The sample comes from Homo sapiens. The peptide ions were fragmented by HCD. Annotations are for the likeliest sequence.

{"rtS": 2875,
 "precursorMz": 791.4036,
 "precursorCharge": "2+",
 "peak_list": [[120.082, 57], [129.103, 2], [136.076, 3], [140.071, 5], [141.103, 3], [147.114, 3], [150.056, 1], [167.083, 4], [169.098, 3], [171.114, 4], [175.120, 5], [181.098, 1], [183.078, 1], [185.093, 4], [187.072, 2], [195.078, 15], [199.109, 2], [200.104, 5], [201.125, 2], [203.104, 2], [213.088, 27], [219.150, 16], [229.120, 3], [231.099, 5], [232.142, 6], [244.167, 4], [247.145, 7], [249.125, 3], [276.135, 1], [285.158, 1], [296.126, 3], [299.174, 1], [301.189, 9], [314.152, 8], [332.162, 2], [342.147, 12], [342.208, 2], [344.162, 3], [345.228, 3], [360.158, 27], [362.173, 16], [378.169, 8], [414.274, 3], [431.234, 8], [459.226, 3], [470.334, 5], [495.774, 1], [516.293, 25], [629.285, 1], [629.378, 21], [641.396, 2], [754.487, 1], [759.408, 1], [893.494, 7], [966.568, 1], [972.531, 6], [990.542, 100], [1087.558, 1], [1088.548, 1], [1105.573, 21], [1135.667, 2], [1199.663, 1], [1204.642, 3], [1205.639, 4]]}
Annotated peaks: 120.082 -> imm F; 136.076 -> imm Y; 171.114 -> IG internal; 175.120 -> y_1; 181.098 -> PT-H2O internal; 199.109 -> PT internal; 203.104 -> a_2; 213.088 -> b_2-H2O; 219.150 -> FV-CO internal; 231.099 -> b_2; 232.142 -> y_2; 247.145 -> FV internal; 249.125 -> TF internal; 285.158 -> IGN internal; 345.228 -> y_3; 360.158 -> b_3-H2O; 362.173 -> FVD internal; 378.169 -> b_3; 459.226 -> b_4-H2O; 495.774 -> y_9++; 516.293 -> y_5; 629.378 -> y_6; 893.494 -> y_8; 972.531 -> y_9-H2O; 990.542 -> y_9; 1087.558 -> y_10-H2O; 1088.548 -> y_10-NH3; 1105.573 -> y_10; 1204.642 -> y_11; 1205.639 -> y_11 isotope
Candidate: ETFVDPTYIGNIGR [99%]
PTMs: none
Monoisotopic mass: 1580.7835 Da
Mass error: +5.8 ppm
Intensity explained: 76%
Bonds covered: 10 of 13
Source protein: Histone-lysine N-methyltransferase SETMAR (SETMAR, Q53H47)
Taxon: Homo sapiens
Neutral mass: 1580.793 Da
Stretches of unproven order: E1-T2, T7-Y8, G10-N11